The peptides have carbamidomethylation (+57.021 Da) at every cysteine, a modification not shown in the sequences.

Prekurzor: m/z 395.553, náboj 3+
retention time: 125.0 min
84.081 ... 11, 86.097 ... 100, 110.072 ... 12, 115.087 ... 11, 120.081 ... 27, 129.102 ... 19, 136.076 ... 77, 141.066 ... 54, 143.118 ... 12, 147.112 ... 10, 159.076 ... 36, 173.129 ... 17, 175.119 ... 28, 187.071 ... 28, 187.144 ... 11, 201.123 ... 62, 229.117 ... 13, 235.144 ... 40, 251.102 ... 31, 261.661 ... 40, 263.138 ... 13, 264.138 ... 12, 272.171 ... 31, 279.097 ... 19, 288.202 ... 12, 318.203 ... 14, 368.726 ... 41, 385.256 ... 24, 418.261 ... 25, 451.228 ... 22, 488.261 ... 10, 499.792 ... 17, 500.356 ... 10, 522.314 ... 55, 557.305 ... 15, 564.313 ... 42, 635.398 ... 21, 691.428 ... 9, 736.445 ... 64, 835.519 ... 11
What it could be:
  ADYVTLHIPR 0.99
Mods: none
Explained intensity: 74%
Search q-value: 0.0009
Stretches of unproven order: none
Fragment matches:
84.081 ... 11 = unassigned, 86.097 ... 100 = imm. L/I, 110.072 ... 12 = imm. H, 115.087 ... 11 = unassigned, 120.081 ... 27 = unassigned, 129.102 ... 19 = unassigned, 136.076 ... 77 = imm. Y, 141.066 ... 54 = unassigned, 143.118 ... 12 = unassigned, 147.112 ... 10 = unassigned, 159.076 ... 36 = a2, 173.129 ... 17 = internal VT-CO, 175.119 ... 28 = y1, 187.071 ... 28 = b2, 187.144 ... 11 = unassigned, 201.123 ... 62 = internal VT, 229.117 ... 13 = unassigned, 235.144 ... 40 = internal YV-CO, 251.102 ... 31 = internal DY-CO, 261.661 ... 40 = y4 2+, 263.138 ... 13 = internal YV, 264.138 ... 12 = unassigned, 272.171 ... 31 = y2, 279.097 ... 19 = internal DY, 288.202 ... 12 = unassigned, 318.203 ... 14 = y5 2+, 368.726 ... 41 = y6 2+, 385.256 ... 24 = y3, 418.261 ... 25 = y7 2+, 451.228 ... 22 = unassigned, 488.261 ... 10 = unassigned, 499.792 ... 17 = y8 2+, 500.356 ... 10 = unassigned, 522.314 ... 55 = y4, 557.305 ... 15 = y9 2+, 564.313 ... 42 = unassigned, 635.398 ... 21 = y5, 691.428 ... 9 = unassigned, 736.445 ... 64 = y6, 835.519 ... 11 = y7

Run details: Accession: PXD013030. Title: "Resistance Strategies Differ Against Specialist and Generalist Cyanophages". The peptides come from proteins digested with trypsin. Precursors were fragmented using HCD; instrument: Q Exactive.